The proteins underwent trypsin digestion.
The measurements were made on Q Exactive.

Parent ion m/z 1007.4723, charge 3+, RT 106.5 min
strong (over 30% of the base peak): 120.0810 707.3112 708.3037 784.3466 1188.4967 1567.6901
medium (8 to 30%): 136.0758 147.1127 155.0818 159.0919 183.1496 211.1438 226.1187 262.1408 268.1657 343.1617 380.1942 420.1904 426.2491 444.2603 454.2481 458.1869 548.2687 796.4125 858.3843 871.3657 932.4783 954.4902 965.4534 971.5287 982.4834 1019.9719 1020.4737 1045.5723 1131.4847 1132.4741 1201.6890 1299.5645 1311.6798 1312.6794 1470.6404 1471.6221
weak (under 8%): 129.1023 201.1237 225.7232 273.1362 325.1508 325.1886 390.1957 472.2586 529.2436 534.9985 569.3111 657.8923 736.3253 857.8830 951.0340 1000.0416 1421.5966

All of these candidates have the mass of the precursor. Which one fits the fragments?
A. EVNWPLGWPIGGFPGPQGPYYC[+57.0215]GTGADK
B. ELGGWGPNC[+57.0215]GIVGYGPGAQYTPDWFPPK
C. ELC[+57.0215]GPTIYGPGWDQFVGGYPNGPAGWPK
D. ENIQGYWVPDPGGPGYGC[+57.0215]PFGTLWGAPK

Answer: A, EVNWPLGWPIGGFPGPQGPYYC[+57.0215]GTGADK.

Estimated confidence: secure
Fragment annotation:
y15²⁺	784.3466
y15	1567.6901
y11	1188.4967
y7	708.3037
immonium F	120.0810
y13²⁺	707.3112
y10	1131.4847
y20²⁺ iso1	1020.4737
b3	343.1617
b8	982.4834
y14	1470.6404
internal PL-CO	183.1496
internal PGPQ	380.1942
immonium W	159.0919
y8	871.3657
internal PG	155.0818
b8-NH3	965.4534
y6	548.2687
y1	147.1127
a8	954.4902
internal WPLG	454.2481
y20²⁺	1019.9719
internal PLG	268.1657
internal PQ	226.1187
internal PL	211.1438
b7	796.4125
y16²⁺ iso1	858.3843
immonium Y	136.0758
y2	262.1408
b3-H2O	325.1508
y16²⁺	857.8830
y4	390.1957
internal PIGG	325.1886
y1-H2O	129.1023
a2	201.1237
internal PIGGF	472.2586
internal PIGGFP	569.3111
b4	529.2436